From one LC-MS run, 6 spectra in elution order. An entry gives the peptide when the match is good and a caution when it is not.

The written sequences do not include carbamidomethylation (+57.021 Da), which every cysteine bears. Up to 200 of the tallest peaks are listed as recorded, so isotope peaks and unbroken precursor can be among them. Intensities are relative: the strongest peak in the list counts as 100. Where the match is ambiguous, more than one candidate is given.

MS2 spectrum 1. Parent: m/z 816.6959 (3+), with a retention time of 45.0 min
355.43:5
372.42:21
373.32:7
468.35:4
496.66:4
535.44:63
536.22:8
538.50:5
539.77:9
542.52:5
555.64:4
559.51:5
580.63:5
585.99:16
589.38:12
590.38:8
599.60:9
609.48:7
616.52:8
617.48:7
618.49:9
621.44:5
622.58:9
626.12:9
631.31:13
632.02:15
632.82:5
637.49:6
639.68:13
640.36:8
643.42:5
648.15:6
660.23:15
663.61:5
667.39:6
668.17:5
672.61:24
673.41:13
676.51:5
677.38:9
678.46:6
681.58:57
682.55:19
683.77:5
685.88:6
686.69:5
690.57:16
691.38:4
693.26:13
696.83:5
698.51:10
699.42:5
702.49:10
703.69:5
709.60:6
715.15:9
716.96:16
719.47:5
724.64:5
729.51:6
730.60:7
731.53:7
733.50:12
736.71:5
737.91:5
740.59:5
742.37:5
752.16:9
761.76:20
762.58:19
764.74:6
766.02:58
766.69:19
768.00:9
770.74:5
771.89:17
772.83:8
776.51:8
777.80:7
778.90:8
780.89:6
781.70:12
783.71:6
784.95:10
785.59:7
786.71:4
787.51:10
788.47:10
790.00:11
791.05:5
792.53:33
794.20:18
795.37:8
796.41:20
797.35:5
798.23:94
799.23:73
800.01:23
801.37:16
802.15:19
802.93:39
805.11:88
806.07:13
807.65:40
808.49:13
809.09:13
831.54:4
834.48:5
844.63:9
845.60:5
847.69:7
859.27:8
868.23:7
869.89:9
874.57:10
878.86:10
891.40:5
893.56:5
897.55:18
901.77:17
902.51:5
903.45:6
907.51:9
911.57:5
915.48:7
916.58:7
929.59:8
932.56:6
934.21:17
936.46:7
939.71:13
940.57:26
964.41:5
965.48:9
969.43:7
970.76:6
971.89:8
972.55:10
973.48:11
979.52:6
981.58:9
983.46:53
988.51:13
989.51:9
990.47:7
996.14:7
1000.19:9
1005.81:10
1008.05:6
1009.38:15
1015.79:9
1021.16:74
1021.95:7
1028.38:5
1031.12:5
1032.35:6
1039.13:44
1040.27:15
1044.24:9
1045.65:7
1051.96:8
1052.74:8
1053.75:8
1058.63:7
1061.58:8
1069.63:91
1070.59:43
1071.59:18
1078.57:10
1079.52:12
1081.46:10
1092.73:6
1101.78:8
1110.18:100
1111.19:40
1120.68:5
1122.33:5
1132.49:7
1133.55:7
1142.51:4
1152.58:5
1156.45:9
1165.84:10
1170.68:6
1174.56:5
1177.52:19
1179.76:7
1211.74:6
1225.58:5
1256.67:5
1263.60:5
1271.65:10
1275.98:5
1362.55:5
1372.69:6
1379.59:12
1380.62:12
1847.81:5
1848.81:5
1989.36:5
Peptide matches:
#1 TQDQQEYYVTTPGAEVEDPQK with a sodium ion in place of a proton (+21.982 Da) (unlocalised) [strong]
What each peak is:
1110.18  y19^2
1069.63  y10
535.44  y10^2
681.58  b11-H2O^2
1039.13  b18^2
1070.59  y10+i
802.93  b14^2
372.42  y3
1177.52  b9
690.57  b11^2
585.99  y11^2
988.51  y17^2
639.68  b10^2
1379.59  b11
1380.62  b11+i
972.55  y9
1271.65  y12
1078.57  b8 or b19-H2O^2
844.63  y7
981.58  b17^2
752.16  b6
373.32  y3+i
685.88  y13^2
1170.68  y11
845.60  y7+i
1848.81  y16+i
1847.81  y16

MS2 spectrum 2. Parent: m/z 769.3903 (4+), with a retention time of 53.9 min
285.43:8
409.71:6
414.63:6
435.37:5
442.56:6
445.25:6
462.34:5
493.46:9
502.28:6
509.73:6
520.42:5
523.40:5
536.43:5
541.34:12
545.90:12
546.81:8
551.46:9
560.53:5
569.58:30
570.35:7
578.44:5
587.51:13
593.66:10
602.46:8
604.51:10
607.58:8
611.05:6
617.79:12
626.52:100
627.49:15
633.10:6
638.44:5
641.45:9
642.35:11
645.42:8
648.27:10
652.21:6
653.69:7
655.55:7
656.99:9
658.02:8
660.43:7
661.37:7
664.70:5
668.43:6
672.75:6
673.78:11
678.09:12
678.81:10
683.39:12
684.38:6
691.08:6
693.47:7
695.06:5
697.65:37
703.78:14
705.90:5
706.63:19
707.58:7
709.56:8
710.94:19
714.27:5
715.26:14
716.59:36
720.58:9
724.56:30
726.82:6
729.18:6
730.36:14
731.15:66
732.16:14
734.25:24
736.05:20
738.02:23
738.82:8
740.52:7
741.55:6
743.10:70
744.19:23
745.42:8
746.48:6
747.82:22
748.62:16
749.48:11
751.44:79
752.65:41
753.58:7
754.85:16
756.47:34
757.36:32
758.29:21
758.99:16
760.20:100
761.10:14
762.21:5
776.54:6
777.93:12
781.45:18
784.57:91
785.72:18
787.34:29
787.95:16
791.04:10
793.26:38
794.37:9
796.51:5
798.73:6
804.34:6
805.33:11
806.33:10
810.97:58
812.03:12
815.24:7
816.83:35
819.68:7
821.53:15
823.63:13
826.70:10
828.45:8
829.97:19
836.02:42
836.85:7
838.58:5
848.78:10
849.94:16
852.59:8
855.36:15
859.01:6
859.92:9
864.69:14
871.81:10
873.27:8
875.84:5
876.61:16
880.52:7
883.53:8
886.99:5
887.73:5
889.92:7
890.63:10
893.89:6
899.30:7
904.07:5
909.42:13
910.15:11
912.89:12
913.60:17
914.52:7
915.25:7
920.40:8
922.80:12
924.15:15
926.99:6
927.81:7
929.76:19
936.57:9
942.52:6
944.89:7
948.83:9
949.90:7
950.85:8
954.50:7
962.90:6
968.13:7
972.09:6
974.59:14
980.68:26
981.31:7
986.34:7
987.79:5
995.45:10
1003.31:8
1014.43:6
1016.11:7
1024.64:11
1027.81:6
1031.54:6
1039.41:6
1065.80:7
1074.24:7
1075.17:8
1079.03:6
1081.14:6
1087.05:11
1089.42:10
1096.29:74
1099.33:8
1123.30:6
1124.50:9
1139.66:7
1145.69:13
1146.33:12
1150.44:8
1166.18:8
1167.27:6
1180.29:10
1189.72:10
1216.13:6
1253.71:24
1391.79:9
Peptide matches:
#1 LEIHGGPPQNYISSHTSEENVSAGPAILR picked at isotope +1 [moderate]
What each peak is:
626.52  y6
784.57  y8
1096.29  b20^2
731.15  b20^3
836.02  b24^3
793.26  b22^3
697.65  y7
816.83  b23^3
569.58  y5
747.82  b14^2
929.76  b9 or b27^3
785.72  y8+i
627.49  y6+i
974.59  b18^2
1145.69  b21^2
910.15  b17^2
791.04  y15^2 or y22^3
493.46  b4
607.58  b6

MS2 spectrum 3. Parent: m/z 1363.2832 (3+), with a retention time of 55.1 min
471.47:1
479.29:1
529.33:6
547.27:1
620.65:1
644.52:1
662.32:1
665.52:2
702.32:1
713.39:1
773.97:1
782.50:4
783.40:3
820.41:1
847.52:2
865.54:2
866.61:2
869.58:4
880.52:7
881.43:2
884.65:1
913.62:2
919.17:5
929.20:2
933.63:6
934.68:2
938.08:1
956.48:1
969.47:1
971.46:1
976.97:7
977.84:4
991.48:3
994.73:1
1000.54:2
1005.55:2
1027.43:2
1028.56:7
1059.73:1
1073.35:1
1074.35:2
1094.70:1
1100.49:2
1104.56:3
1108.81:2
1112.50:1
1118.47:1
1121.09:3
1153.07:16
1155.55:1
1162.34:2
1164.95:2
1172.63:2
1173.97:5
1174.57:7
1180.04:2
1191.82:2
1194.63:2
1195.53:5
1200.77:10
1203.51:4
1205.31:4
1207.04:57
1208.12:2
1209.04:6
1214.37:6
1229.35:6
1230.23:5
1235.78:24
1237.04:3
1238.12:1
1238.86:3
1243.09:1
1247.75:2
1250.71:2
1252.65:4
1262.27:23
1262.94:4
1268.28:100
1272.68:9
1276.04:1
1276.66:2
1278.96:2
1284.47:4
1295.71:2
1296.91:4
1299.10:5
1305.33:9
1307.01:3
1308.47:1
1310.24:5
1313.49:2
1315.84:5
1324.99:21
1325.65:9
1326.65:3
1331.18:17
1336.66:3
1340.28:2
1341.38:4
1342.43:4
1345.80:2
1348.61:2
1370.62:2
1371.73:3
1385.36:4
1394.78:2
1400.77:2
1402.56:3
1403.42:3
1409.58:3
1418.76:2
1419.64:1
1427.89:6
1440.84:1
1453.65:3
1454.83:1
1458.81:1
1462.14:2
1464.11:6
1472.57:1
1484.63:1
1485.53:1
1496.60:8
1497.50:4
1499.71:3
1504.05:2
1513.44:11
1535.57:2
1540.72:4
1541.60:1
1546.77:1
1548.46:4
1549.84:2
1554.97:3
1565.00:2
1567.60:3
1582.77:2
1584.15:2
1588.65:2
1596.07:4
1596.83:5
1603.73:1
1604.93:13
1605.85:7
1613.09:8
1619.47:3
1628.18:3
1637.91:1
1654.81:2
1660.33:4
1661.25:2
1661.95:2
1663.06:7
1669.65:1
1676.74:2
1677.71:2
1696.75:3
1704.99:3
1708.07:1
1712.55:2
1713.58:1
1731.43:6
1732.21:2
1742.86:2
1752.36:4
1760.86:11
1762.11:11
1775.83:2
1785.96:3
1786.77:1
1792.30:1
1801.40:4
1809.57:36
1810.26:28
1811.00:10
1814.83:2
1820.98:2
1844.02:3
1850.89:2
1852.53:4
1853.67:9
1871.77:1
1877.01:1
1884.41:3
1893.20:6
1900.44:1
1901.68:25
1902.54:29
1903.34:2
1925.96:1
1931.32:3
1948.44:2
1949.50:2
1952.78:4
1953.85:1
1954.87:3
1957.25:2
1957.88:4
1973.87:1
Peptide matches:
#1 ASQPSPPAQEAGYSTLAQSYTPDHPSELPEEPSSPQER + a sodium ion in place of a proton (+21.982 Da) (site open) [weak]
What each peak is:
1268.28  y35^3 or y11
1207.04  y33^3
1809.57  y33^2
1901.68  y35^2
1235.78  y34^3
1760.86  y32^2
1200.77  y33-H2O^3
529.33  y4
1284.47  b13
1952.78  y17
1371.73  b14
1676.74  y30^2
1953.85  y17+i

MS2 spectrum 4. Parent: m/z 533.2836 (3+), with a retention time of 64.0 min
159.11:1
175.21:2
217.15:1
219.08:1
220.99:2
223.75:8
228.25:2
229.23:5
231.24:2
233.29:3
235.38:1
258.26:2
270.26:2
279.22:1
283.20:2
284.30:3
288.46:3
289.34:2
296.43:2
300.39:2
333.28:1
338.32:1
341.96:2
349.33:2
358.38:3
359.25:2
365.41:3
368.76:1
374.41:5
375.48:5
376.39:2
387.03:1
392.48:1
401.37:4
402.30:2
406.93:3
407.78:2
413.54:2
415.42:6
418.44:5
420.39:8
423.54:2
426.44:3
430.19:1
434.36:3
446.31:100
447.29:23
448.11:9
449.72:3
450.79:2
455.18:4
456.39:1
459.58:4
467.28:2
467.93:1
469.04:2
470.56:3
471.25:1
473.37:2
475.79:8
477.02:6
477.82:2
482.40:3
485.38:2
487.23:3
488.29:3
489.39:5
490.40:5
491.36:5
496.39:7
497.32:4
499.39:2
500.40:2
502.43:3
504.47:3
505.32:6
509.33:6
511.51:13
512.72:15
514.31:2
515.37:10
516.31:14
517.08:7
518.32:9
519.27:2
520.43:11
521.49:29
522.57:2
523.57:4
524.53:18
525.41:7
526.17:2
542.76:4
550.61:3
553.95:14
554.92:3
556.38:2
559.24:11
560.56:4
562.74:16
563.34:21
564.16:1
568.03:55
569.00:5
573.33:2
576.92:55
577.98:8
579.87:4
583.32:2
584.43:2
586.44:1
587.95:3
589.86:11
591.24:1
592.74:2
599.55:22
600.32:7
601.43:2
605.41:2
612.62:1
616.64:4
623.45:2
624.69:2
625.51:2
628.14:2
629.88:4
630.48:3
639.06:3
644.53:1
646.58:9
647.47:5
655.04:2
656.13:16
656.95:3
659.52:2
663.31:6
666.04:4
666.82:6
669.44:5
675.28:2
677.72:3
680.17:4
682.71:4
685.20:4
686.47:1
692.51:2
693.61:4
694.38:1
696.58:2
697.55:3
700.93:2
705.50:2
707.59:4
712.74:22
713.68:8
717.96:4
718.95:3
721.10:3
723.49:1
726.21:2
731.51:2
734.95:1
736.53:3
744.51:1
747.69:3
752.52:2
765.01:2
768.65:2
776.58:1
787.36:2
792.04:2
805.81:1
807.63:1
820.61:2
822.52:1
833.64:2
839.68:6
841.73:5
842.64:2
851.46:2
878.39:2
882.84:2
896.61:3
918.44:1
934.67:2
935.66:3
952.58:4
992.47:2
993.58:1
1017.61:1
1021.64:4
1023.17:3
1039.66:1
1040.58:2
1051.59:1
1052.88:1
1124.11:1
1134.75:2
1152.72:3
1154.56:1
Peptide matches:
#1 SSLLLDTVTSIPSSR with a sodium ion in place of a proton (+21.982 Da); the site is not settled [strong]
What each peak is:
446.31  y4
576.92  b11^2
568.03  b11-H2O^2
447.29  y4+i
599.55  y11^2
712.74  y13^2 or b14^2
656.13  y12^2
511.51  b10-H2O^2
559.24  y5
520.43  b10^2
646.58  y6
223.75  y4^2
647.47  y6+i
401.37  b4
952.58  b9
1152.72  b11

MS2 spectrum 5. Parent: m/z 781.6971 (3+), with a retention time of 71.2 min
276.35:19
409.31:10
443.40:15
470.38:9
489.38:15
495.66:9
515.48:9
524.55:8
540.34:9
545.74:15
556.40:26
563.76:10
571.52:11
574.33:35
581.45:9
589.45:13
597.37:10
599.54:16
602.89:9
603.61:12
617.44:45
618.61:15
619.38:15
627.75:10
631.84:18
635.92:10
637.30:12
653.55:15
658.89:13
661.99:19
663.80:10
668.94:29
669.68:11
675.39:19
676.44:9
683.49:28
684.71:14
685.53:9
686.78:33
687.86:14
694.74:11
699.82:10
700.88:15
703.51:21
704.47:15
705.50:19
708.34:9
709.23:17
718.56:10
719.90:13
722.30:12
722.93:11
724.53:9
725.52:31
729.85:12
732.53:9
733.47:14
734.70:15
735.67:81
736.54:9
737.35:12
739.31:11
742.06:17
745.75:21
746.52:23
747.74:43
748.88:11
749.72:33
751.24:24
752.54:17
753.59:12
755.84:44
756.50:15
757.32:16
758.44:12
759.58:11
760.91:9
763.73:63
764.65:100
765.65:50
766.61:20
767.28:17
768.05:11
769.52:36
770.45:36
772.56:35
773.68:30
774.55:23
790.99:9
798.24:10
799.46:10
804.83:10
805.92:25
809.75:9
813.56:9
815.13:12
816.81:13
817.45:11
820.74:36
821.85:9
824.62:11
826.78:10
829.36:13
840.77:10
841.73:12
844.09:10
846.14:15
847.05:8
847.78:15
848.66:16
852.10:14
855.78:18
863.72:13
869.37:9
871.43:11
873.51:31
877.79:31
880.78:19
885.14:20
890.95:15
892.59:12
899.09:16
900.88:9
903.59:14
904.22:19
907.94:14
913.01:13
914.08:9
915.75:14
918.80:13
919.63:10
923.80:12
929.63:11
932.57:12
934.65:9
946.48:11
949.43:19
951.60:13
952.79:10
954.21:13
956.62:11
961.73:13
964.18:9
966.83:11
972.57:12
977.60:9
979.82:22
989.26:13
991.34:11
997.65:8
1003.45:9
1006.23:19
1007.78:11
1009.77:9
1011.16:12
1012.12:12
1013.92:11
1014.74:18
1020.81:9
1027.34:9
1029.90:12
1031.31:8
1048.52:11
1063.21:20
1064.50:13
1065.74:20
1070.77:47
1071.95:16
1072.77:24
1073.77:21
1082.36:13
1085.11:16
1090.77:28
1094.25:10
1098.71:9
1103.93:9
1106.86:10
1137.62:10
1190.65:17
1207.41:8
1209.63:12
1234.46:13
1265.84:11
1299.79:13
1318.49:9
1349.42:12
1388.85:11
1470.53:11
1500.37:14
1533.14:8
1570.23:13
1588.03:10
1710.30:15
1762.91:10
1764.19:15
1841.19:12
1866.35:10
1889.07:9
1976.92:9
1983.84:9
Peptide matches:
#1 SLDWN[+0.9840]AEYEVYVVAENQQGK [strong]
What each peak is:
735.67  b12^2
763.73  y13^2
1070.77  b18^2
617.44  b5
820.74  b14^2
574.33  y5
686.78  b11^2
873.51  y8
703.51  y6
1014.74  y17^2
618.61  b5+i
972.57  y9
817.45  b7

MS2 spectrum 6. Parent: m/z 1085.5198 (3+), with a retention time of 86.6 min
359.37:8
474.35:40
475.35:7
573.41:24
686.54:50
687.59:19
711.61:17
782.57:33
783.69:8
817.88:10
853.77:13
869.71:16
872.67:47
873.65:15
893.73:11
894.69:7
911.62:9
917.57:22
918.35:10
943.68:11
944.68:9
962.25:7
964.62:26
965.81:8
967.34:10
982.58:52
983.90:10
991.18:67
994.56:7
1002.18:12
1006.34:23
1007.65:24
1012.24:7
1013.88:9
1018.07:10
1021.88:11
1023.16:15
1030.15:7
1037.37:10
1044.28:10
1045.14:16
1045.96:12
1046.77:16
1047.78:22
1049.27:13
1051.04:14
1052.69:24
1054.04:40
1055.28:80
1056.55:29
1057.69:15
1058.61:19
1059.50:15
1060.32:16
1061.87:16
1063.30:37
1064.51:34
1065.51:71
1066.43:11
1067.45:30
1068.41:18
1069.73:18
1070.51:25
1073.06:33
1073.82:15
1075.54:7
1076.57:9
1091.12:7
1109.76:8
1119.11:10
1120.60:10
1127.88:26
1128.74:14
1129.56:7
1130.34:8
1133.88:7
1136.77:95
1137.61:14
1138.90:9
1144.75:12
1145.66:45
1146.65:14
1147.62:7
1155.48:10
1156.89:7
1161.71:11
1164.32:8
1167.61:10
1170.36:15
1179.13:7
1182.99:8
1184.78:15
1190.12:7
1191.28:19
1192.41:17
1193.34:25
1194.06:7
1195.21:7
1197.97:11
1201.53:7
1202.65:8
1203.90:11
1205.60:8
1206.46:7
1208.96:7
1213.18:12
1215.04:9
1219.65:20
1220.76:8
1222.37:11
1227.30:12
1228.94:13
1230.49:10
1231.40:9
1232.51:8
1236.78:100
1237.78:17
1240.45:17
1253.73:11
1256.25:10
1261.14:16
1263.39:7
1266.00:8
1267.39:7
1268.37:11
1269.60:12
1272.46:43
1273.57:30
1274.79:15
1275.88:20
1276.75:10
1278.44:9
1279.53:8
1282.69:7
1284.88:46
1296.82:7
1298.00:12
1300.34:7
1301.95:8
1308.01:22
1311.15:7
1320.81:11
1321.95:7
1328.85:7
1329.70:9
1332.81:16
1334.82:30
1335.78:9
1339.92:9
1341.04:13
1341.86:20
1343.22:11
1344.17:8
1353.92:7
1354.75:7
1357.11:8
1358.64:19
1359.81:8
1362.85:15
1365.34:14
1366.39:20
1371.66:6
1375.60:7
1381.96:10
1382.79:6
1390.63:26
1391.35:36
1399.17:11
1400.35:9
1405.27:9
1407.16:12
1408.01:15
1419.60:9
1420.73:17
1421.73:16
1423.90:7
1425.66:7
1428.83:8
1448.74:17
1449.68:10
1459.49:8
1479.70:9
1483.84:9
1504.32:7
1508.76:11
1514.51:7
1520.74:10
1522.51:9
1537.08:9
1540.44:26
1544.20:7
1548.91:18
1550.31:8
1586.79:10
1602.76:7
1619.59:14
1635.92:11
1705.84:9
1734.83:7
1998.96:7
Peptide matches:
#1 AQQLAQAASLYQFQADAN[+0.9840]DM[+15.9949]EAWLVDALR [weak]
#2 AQQLAQAASLYQFQADANDM[+15.9949]EAWLVDALR picked at isotope +1 [very weak]
#3 AQQLAQAASLYQ[+0.9840]FQADANDM[+15.9949]EAWLVDALR [very weak]
#4 AQQLAQAASLYQFQ[+0.9840]ADANDM[+15.9949]EAWLVDALR [very weak]
What each peak is for the first candidate:
1136.77  y19^2
1055.28  y18^2
982.58  b10
686.54  y6
872.67  y7
1145.66  b11
1272.46  y22^2
474.35  y4
1391.35  b25^2
782.57  b8
1334.82  y11
964.62  b10-H2O
573.41  y5
1219.65  y10
1341.86  b24^2
687.59  y6+i
1548.91  b14
1420.73  b13
711.61  b7
1448.74  b26^2
1421.73  b13+i
873.65  y7+i
1408.01  y25^2
1146.65  b11+i
1635.92  y14
943.68  y8
1520.74  y13
1335.78  y11+i
783.69  b8+i
1220.76  y10+i
965.81  b10-H2O+i
1202.65  y10-NH3
359.37  y3
1156.89  b21^2
1734.83  b16
475.35  y4+i

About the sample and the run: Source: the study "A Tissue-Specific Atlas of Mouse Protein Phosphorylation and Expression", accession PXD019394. The sample was sourced from Mus musculus. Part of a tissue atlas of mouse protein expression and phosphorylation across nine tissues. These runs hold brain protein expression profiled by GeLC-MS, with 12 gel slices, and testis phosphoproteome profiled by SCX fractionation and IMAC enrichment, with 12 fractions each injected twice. Experimental condition: run type: fraction series; material: brain; extract: whole proteome, in-gel tryptic digest; fraction: 2. The sample was digested using trypsin. Mass spectrometer LTQ Orbitrap, fragmentation CID. Fragments were measured at unit resolution, so match them within 0.5 m/z.